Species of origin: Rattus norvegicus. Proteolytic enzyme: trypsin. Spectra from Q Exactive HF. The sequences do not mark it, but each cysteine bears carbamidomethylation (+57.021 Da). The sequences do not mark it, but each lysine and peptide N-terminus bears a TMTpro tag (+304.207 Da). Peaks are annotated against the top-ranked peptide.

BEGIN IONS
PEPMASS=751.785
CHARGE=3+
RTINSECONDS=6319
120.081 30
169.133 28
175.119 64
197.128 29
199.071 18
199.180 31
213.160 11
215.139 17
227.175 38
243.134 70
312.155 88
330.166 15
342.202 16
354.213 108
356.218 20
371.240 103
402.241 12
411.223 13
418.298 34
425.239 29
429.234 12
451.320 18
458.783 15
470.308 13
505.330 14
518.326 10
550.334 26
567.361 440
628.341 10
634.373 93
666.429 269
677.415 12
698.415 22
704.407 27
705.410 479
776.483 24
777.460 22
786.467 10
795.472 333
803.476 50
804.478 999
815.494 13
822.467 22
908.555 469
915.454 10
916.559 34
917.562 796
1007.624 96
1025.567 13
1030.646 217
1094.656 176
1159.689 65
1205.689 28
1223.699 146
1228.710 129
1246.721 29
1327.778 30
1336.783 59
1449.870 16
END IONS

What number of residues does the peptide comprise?
18 residues.

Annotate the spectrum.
{"internal VP-CO": 169.133, "y(1)": 175.119, "internal VP": 197.128, "internal LL-CO": 199.180, "internal VL": 213.160, "internal LE-CO": 215.139, "internal LL": 227.175, "internal LE": 243.134, "internal LES-H2O": 312.155, "internal LES": 330.166, "internal VLE": 342.202, "y(3)-NH3": 354.213, "internal LLE": 356.218, "y(3)": 371.240, "b(1)": 418.298, "internal EVPV": 425.239, "internal LESV": 429.234, "y(4)": 470.308, "b(2)": 505.330, "y(5)-NH3": 550.334, "y(5)": 567.361, "b(3)": 634.373, "y(6)": 666.429, "a(4)": 677.415, "b(4)": 705.410, "a(5)": 776.483, "y(7)-H2O": 777.460, "b(5)-H2O": 786.467, "y(7)": 795.472, "b(5)": 804.478, "y(8)": 908.555, "b(6)": 917.562, "y(9)": 1007.624, "b(7)": 1030.646, "y(10)": 1094.656, "b(8)": 1159.689, "y(11)-H2O": 1205.689, "y(11)": 1223.699, "b(9)-H2O": 1228.710, "b(9)": 1246.721, "b(10)-H2O": 1327.778, "y(12)": 1336.783, "y(13)": 1449.870}

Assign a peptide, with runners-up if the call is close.
LSEAVLLESVLEVPVPVR
Estimated confidence: 99%

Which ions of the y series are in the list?
y1, y3, y4, y5, y6, y7, y8, y9, y10, y11, y12 and y13.

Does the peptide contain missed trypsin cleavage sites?
Zero.